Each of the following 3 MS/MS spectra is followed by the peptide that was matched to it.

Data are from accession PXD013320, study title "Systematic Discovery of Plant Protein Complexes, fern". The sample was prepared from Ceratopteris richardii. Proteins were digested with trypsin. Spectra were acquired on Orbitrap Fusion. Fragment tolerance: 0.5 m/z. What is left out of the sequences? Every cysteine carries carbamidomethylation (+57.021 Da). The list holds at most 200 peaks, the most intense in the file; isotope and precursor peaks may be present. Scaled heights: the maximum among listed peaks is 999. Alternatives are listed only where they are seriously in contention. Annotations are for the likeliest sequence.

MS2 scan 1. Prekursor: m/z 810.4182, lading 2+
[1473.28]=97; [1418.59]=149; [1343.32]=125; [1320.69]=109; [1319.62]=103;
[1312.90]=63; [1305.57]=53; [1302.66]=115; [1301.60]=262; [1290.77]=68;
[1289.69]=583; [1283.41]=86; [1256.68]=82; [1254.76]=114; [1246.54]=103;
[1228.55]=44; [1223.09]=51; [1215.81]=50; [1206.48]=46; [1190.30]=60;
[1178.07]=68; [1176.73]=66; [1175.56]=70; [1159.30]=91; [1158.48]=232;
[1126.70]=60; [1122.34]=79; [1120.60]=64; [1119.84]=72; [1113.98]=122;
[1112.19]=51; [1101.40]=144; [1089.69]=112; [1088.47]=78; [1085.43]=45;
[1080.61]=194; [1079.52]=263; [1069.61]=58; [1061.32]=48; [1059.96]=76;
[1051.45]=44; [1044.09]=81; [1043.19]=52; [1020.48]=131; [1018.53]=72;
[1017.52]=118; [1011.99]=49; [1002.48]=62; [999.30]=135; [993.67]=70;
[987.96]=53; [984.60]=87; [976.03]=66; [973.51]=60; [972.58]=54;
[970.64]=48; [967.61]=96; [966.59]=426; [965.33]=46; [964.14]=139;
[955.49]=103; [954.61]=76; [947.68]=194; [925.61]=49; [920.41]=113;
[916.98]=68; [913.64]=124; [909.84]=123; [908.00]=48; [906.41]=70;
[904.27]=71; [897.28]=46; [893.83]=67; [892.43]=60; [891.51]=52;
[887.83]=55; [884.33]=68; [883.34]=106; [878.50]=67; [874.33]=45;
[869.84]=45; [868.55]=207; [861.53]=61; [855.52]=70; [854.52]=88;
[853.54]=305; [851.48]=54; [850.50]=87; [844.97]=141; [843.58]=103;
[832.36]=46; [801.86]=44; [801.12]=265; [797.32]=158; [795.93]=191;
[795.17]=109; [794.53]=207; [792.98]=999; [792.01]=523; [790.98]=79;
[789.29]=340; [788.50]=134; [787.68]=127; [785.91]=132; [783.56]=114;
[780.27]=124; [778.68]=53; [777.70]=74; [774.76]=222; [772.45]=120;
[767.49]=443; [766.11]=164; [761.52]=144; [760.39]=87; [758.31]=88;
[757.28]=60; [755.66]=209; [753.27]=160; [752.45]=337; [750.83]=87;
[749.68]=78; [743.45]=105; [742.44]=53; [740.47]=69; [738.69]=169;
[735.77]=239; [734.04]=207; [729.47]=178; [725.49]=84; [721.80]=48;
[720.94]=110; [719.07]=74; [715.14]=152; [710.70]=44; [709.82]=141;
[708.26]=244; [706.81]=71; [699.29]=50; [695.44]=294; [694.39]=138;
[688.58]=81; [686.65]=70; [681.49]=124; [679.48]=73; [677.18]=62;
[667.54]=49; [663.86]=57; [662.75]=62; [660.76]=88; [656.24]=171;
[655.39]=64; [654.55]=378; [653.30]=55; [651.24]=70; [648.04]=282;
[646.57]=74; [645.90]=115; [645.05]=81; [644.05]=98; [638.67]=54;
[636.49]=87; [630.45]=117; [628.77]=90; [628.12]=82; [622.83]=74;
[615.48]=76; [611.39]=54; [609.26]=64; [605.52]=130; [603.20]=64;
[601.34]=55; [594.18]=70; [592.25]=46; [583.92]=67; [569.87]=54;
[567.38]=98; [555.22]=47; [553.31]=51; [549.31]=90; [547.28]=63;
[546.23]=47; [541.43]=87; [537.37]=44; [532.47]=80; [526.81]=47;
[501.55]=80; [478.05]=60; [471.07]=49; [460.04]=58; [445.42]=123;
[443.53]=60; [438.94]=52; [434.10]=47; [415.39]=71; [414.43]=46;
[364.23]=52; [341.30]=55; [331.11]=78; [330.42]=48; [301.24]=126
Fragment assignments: b13-H2O+ at 1301.60 | y11+ at 1158.48 | y10+ or b11-H2O+ at 1101.40 | y3+ at 301.24 | b13+ at 1319.62 | y8+ at 843.58 | y11+ M+1 at 1159.30 | y9-H2O+ at 954.61 | b9+ at 878.50 | b10-H2O+ at 973.51 | y9+ at 972.58 | y6-H2O+ at 611.39 | y12+ at 1305.57 | y7+ at 742.44 | b12+ at 1206.48
Putative peptide: GSLGFGEETLQSLPGK (90%)
Mods: none; Molecular formula: C71H114N18O25; Matched intensity: 7%; Cleavages seen: 7 of 15; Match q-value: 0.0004

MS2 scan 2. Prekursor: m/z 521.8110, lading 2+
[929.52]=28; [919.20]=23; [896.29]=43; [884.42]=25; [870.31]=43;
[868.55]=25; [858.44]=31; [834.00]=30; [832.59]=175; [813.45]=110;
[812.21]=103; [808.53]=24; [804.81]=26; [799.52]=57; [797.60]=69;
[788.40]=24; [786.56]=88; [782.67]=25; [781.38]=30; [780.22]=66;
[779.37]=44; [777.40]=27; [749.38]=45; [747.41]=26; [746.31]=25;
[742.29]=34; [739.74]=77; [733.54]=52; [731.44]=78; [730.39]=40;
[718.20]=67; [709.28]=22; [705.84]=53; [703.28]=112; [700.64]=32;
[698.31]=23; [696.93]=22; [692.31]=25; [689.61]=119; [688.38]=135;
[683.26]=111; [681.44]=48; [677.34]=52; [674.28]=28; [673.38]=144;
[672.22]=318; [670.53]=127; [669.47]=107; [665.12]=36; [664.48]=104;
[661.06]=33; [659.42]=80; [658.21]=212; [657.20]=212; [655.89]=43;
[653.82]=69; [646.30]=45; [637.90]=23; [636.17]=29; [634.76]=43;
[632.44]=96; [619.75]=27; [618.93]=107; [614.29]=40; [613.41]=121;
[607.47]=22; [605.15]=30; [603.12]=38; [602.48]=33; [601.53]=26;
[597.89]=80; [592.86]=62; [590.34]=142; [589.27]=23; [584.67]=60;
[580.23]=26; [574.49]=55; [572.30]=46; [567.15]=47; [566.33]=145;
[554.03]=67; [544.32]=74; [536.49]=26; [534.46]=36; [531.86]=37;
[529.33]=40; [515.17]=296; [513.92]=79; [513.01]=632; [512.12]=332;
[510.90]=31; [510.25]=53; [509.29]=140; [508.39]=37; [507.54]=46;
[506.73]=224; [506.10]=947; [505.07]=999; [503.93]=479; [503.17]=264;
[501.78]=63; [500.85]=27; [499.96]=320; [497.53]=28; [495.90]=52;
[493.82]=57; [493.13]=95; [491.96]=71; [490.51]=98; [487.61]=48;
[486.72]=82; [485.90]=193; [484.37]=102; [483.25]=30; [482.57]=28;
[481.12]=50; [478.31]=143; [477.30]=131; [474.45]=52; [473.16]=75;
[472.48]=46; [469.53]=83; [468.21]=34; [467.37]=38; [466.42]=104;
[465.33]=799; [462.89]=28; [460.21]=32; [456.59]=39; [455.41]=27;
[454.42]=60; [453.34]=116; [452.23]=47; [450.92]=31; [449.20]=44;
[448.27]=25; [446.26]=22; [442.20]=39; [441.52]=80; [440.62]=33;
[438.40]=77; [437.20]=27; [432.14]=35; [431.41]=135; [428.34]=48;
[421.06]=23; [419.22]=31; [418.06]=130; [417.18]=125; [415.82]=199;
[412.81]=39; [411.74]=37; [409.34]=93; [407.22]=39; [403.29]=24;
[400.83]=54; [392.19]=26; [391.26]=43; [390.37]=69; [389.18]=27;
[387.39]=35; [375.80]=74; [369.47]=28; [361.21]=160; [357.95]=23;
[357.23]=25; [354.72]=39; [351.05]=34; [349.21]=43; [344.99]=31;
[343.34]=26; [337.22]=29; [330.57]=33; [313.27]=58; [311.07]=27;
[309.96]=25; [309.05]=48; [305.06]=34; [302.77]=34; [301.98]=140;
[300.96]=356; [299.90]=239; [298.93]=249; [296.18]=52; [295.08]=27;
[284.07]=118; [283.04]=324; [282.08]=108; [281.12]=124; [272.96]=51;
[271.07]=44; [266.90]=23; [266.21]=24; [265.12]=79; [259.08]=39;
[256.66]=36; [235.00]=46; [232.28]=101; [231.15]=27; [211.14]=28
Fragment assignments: y9++ at 465.33 | parent-H2O++ at 513.01 | y8+ at 832.59 | b5+ at 566.33 | y6+ at 590.34 | y5+ at 477.30 | b4+ at 453.34 | y7+ at 703.28 | b5+ M+1 at 567.15 | b2+ at 211.14
Putative peptide: LPELISTAAK (90%)
Mods: none; Molecular formula: C47H83N11O15; Matched intensity: 13%; Cleavages seen: 5 of 9; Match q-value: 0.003

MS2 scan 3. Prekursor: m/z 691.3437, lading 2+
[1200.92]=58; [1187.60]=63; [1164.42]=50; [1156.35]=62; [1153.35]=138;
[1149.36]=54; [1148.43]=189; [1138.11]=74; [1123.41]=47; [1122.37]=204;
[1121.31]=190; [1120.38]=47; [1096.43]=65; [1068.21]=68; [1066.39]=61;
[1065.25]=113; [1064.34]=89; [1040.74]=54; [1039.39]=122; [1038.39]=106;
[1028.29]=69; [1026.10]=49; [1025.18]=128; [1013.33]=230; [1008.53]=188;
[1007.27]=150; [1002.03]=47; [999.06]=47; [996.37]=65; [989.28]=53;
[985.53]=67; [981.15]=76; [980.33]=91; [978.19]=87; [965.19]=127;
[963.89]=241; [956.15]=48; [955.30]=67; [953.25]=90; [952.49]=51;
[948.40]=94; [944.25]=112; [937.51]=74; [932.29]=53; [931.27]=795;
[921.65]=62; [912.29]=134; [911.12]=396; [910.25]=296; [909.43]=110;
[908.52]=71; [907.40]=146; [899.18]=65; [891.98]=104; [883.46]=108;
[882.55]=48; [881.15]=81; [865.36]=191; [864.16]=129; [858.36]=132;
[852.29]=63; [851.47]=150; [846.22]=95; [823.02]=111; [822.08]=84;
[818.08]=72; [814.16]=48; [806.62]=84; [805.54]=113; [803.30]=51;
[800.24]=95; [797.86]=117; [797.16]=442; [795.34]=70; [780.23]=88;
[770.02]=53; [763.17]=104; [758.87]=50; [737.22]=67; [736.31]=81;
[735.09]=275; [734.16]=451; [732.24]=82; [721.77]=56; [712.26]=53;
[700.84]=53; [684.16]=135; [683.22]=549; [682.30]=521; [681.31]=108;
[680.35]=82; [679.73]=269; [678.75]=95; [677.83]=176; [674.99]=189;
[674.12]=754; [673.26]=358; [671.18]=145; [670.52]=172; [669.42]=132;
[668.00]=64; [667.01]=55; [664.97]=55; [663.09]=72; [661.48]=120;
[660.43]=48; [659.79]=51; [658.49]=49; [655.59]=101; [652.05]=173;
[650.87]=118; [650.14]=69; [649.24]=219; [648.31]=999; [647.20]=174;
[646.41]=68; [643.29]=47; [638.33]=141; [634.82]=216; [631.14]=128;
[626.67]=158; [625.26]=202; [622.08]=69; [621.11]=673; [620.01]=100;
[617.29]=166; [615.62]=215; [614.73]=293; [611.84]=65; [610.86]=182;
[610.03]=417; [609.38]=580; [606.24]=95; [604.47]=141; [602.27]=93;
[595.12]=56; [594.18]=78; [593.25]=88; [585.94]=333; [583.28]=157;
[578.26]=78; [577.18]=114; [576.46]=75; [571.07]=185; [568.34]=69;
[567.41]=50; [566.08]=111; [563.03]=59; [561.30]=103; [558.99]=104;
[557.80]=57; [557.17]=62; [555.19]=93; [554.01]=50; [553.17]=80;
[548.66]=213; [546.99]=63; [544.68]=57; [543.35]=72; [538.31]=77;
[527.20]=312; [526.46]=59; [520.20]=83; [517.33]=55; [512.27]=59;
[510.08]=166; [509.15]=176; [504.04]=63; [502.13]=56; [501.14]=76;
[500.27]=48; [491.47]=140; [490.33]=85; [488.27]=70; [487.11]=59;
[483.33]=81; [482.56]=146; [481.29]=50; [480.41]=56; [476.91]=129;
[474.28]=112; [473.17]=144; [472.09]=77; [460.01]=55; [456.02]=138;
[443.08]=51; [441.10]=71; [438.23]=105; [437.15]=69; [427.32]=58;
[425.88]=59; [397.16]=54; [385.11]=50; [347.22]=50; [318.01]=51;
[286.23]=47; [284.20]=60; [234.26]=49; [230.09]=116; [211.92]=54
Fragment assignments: y6+ at 648.31 | parent-NH3++ at 683.22 | parent-H2O++ at 682.30 | b7+ at 734.16 | y12++ at 610.03 | y8+ at 910.25 | b7+ M+1 at 735.09 | y6+ M+1 at 649.24 | y11+ at 1121.31 | b11+ at 1148.43 | y9+ at 1007.27 | b9+ at 944.25 | y4+ at 438.23 | y7+ at 763.17 | y10+ at 1064.34 | b5+ at 472.09 | b11+ M+1 at 1149.36 | b3+ at 318.01
Putative peptide: YPGGPFDPLGFSK (99%)
Mods: none; Molecular formula: C67H92N14O18; Matched intensity: 19%; Cleavages seen: 9 of 12; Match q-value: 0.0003